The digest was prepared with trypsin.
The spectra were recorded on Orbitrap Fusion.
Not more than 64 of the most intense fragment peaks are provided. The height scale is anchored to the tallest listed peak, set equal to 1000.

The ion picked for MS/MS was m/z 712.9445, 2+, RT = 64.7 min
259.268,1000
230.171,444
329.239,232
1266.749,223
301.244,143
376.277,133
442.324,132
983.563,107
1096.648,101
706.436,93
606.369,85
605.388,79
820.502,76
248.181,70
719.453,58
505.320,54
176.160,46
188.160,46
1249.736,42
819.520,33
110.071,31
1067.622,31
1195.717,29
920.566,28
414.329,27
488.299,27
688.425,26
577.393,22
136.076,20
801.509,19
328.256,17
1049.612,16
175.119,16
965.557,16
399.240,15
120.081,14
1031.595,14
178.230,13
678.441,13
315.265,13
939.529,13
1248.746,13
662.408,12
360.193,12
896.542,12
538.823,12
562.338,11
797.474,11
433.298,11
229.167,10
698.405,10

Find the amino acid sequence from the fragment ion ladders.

Neutral precursor mass: 1423.874 Da, from m/z 712.9445 at charge 2+.

Take water plus a proton (19.018) as the start and read the y series from the C-terminus:
y1 376.277: +357.259 = K(+229.16)
y2 505.320: +129.043 = E
y3 606.369: +101.049 = T
y4 719.453: +113.084 = L/I
y5 820.502: +101.049 = T
y6 983.563: +163.061 = Y
y7 1096.648: +113.085 = L/I
Going from the last y ion to the whole peptide (MH+): 328.23 = V with the terminal +229.16

b-ion ladder, read starting at the N-terminus, from a single proton (1.007):
b1 329.239: +328.232 = V with the terminal +229.16
b2 442.324: +113.085 = L/I
b3 605.388: +163.064 = Y
b4 706.436: +101.048 = T
b5 819.520: +113.084 = L/I
b6 920.566: +101.046 = T
b7 1049.612: +129.046 = E
Taking water and the last b ion from MH+ leaves 357.26 = K(+229.16)

The sequence assigned to this spectrum is (tmt)-VIYTLTEK(tmt), and its computed mass is 1423.869 Da. The ladders do not distinguish L from I.

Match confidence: almost certain
Peaks accounted for: [(230.171, "intact tag"), (329.239, "b1"), (301.244, "a1"), (376.277, "y1"), (442.324, "b2"), (983.563, "y6"), (1096.648, "y7"), (706.436, "b4"), (606.369, "y3"), (605.388, "b3"), (820.502, "y5"), (719.453, "y4"), (505.320, "y2"), (819.520, "b5"), (920.566, "b6"), (414.329, "a2"), (688.425, "b4-H2O"), (577.393, "a3"), (136.076, "imm. Y"), (801.509, "b5-H2O"), (1049.612, "b7"), (965.557, "y6-H2O"), (1031.595, "b7-H2O"), (678.441, "a4")]